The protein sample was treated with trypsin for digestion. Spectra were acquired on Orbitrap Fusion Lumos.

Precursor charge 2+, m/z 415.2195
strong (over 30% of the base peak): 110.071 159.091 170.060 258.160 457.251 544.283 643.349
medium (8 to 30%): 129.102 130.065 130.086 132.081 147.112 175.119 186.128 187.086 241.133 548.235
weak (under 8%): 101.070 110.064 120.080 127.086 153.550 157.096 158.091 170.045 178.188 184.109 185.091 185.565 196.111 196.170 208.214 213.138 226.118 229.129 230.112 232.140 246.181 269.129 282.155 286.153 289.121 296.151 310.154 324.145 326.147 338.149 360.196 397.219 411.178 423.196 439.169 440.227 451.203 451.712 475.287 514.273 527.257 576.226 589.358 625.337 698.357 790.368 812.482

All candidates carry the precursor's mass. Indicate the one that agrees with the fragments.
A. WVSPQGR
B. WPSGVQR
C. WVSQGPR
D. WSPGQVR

Chosen: A (WVSPQGR).

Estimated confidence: 0.99
Ions assigned:
ion	m/z
immonium Q	101.07
internal-SP-28	157.10
y1-17	158.09
immonium W	159.09
y1	175.12
internal-SP	185.09
internal-PQ	226.12
y4(2+)	229.13
y2	232.14
a2	258.16
b2	286.15
y3	360.20
y4-17	440.23
y4	457.25
y5-17	527.26
y5	544.28
y6-18	625.34
y6	643.35